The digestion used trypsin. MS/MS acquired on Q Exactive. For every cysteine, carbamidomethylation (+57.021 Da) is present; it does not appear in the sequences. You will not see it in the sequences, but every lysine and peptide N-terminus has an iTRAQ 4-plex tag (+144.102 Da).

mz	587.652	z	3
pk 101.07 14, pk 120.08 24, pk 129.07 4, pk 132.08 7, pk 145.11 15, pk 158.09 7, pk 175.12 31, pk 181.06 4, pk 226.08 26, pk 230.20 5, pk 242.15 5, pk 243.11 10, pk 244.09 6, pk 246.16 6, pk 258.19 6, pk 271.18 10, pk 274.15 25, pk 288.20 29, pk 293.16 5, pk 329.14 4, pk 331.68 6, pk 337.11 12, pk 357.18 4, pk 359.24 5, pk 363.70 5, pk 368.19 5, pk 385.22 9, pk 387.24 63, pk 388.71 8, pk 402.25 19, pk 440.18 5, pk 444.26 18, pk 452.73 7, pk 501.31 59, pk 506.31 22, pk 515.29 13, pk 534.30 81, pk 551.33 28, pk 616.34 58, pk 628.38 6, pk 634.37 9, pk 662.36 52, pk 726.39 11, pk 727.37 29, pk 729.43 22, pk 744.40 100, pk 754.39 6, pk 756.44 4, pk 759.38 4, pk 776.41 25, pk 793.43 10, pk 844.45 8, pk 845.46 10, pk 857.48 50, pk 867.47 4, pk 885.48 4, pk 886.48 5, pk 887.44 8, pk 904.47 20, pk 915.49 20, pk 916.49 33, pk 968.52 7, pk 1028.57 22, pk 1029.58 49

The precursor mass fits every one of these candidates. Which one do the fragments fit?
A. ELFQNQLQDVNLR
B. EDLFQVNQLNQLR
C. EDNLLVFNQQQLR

A, sequence ELFQNQLQDVNLR. b and y ion matches: 13 for A, 5 for B and 4 for C.

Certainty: 99%
Peak identities: 101.07 is imm Q, 120.08 is imm F, 145.11 is intact tag, 158.09 is y1-NH3, 175.12 is y1, 242.15 is int. QL, 243.11 is int. QN, 244.09 is int. QD, 246.16 is a1, 271.18 is y2-NH3, 274.15 is b1, 288.20 is y2, 329.14 is int. DVN, 357.18 is int. LQD, 359.24 is a2, 363.70 is y6-H2O^2, 385.22 is y3-NH3, 387.24 is b2, 402.25 is y3, 501.31 is y4, 506.31 is a3, 534.30 is b3, 616.34 is y5, 634.37 is a4, 662.36 is b4, 726.39 is y6-H2O, 727.37 is y6-NH3, 744.40 is y6, 759.38 is b5-NH3, 776.41 is b5, 857.48 is y7, 887.44 is b6-NH3, 904.47 is b6, 968.52 is y8-NH3